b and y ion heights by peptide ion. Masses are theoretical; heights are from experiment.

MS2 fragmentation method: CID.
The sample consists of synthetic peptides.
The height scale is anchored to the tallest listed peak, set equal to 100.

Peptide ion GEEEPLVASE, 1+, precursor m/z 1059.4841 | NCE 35
615.335 / 39 y6
655.293 / 8 b6
744.377 / 5 y7
754.362 / 100 b7
825.399 / 89 b8
873.420 / 3 y8
912.431 / 49 b9

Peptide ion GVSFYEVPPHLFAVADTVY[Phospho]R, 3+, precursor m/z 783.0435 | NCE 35
244.129 / 2 b3
367.149 / 3 y5++
391.198 / 2 b4
418.149 / 10 y2
452.202 / 3 y7++
487.721 / 2 y8++
517.217 / 8 y3
554.261 / 9 b5
557.272 / 2 b10++
613.814 / 2 b11++
617.797 / 2 y10++
618.265 / 37 y4
683.304 / 24 b6
686.326 / 50 y11++
687.348 / 13 b12++
722.867 / 21 b13++
733.292 / 37 y5
734.853 / 54 y12++
772.401 / 21 b14++
804.329 / 38 y6
807.919 / 15 b15++
832.913 / 67 y14++
865.433 / 5 b16++
879.425 / 5 b8
897.435 / 32 y15++
903.397 / 23 y7
915.957 / 11 b17++
965.491 / 6 b18++
974.434 / 26 y8
976.477 / 3 b9
978.966 / 100 y16++
1052.501 / 33 y17++
1087.006 / 3 b19++
1096.017 / 38 y18++
1121.503 / 35 y9
1234.587 / 11 y10
1371.646 / 3 y11

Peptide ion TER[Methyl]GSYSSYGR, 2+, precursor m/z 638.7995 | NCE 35
231.098 / 5 b2
232.140 / 2 y2
395.204 / 8 y3
401.214 / 8 b3
410.185 / 2 y7++
441.701 / 3 b8++
458.236 / 6 b4
482.236 / 10 y4
523.754 / 100 y9++
545.268 / 5 b5
551.744 / 4 b10++
569.268 / 13 y5
588.276 / 10 y10++
708.331 / 9 b6
732.331 / 12 y6
795.363 / 9 b7
819.363 / 17 y7
876.385 / 79 y8
882.395 / 14 b8
1045.458 / 20 b9
1046.501 / 3 y9
1102.480 / 18 b10

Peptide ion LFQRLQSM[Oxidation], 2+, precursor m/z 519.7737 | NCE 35
166.053 / 31 y1
253.085 / 59 y2
261.160 / 32 b2
381.144 / 26 y3
389.218 / 21 b3
437.251 / 14 b7++
463.232 / 32 y7++
494.228 / 16 y4
545.319 / 17 b4
650.329 / 25 y5
658.404 / 29 b5
778.388 / 95 y6
786.462 / 100 b6
873.494 / 47 b7
925.456 / 5 y7

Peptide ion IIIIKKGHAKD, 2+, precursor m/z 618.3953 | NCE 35
227.175 / 11 b2
262.140 / 4 y2
333.177 / 3 y3
340.259 / 13 b3
392.227 / 2 y7++
448.769 / 4 y8++
452.311 / 2 b8++
453.344 / 3 b4
470.236 / 3 y4
487.829 / 5 b9++
505.311 / 47 y9++
527.257 / 10 y5
551.877 / 100 b10++
561.853 / 11 y10++
581.438 / 3 b5
655.352 / 17 y6
709.533 / 5 b6
766.555 / 3 b7
783.447 / 18 y7
896.531 / 18 y8
903.614 / 7 b8
974.651 / 7 b9
1009.615 / 14 y9

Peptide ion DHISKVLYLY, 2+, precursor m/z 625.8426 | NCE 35
182.081 / 2 y1
253.093 / 27 b2
295.165 / 12 y2
366.177 / 20 b3
397.232 / 2 b7++
443.258 / 3 y7++
453.209 / 5 b4
458.229 / 5 y3
478.764 / 14 b8++
535.306 / 100 b9++
568.329 / 17 y9++
571.313 / 2 y4
581.304 / 4 b5
680.373 / 6 b6
793.457 / 22 b7
798.476 / 3 y6
885.508 / 29 y7
956.520 / 20 b8
998.592 / 22 y8
1069.604 / 8 b9

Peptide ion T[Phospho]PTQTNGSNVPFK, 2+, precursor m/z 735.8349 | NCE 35
279.074 / 3 b2
294.181 / 6 y2
374.703 / 4 y7++
380.122 / 4 b3
391.234 / 100 y3
490.302 / 21 y4
508.180 / 8 b4
546.278 / 6 y10++
596.801 / 56 y11++
604.345 / 10 y5
609.228 / 3 b5
645.328 / 20 y12++
691.377 / 10 y6
723.271 / 2 b6
748.399 / 13 y7
862.442 / 12 y8
867.324 / 2 b8
963.489 / 40 y9
981.367 / 3 b9
1080.436 / 30 b10
1091.548 / 24 y10
1192.596 / 2 y11
1324.557 / 3 b12

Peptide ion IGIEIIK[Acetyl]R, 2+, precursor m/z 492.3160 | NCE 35
171.113 / 5 b2
175.119 / 16 y1
284.197 / 16 b3
286.200 / 12 y4++
345.224 / 30 y2
407.263 / 55 y6++
413.239 / 43 b4
435.774 / 5 y7++
458.309 / 87 y3
526.324 / 33 b5
571.393 / 67 y4
639.408 / 12 b6
700.435 / 100 y5
809.513 / 18 b7
813.519 / 14 y6
870.541 / 27 y7